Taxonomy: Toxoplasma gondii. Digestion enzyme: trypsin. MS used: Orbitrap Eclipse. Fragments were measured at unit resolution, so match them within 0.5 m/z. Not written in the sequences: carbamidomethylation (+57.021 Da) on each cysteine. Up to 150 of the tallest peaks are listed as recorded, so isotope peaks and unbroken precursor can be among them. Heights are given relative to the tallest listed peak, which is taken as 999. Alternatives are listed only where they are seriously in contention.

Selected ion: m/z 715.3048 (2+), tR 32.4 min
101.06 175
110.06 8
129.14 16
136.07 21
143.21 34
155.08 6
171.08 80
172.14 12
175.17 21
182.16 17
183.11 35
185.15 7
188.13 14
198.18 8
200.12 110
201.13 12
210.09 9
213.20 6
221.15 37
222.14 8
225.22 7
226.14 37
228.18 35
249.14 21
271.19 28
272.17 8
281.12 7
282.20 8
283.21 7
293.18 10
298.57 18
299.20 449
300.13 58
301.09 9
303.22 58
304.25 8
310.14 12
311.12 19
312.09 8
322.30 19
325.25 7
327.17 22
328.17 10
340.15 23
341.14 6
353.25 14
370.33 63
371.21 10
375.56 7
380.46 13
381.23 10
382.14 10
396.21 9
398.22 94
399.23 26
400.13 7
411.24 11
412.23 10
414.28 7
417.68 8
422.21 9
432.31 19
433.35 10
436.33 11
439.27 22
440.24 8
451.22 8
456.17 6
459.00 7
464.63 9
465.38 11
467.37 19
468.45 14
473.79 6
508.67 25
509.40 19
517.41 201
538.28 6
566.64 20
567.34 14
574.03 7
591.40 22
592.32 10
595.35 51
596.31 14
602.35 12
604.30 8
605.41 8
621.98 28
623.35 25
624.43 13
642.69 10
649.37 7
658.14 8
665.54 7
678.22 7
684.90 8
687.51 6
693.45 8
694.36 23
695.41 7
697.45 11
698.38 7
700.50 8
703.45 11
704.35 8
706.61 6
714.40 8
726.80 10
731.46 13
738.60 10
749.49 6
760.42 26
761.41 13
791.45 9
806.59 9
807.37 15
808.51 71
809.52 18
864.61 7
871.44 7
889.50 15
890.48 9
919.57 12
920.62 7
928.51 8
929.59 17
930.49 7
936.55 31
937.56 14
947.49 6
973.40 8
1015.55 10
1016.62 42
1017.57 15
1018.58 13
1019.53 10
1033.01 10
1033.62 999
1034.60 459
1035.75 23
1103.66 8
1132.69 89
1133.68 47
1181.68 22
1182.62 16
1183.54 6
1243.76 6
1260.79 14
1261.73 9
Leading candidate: TFYEEHGDEFR [90%]
Modifications: none | Elemental formula: C64H84N16O22 | Monoisotopic mass: 1428.5946 Da | Error: +0.3 ppm | Share of listed intensity explained: 5% | Bond coverage: 4 of 10 | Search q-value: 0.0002 | Organism: Toxoplasma gondii | Order not shown by the fragments: T1-F2, Y3-E5, G7-F10
Annotation:
* 136.07 = imm Y
* 175.17 = y1
* 221.15 = a2
* 249.14 = b2
* 591.40 = y9^2
* 623.35 = y5
* 624.43 = y5 13C
* 760.42 = y6
* 761.41 = y6 13C
* 1181.68 = y9
* 1182.62 = y9 13C